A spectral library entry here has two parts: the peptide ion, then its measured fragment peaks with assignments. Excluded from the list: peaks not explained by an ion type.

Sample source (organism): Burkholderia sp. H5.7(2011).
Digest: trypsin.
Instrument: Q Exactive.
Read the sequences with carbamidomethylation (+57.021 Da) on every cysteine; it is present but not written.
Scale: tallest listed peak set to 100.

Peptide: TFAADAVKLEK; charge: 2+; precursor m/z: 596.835
84.05 2 immonium E-H2O
84.08 8 immonium K-NH3
86.10 5 immonium L/I
102.06 1 immonium E
115.09 3 internal-AA-CO
120.08 13 immonium F
129.10 12 y1-H2O
130.09 5 y1-NH3
143.08 2 internal-AA
143.12 2 internal-AV-CO
147.11 8 y1
171.11 1 internal-AV
187.07 1 internal-AD
191.12 3 internal-FA-CO
219.11 3 internal-FA
221.13 100 a2
228.17 2 internal-VK
249.12 39 b2
258.11 5 internal-AAD
258.14 2 y2-H2O
276.16 2 y2
286.14 2 internal-DAV
302.15 2 b3-H2O
320.16 15 b3
329.15 6 internal-AADA
357.18 4 internal-ADAV
371.23 2 y3-H2O
389.24 6 y3
391.20 1 b4
412.29 1 internal-AVKL
437.26 3 y8^2+
472.77 6 y9^2+
488.22 1 b5-H2O
499.32 1 y4-H2O
517.34 11 y4
546.31 4 y10^2+
559.26 2 b6-H2O
616.40 5 y5
687.44 9 y6
802.47 14 y7
873.51 18 y8
944.54 35 y9
1091.60 1 y10
Reliability: 99%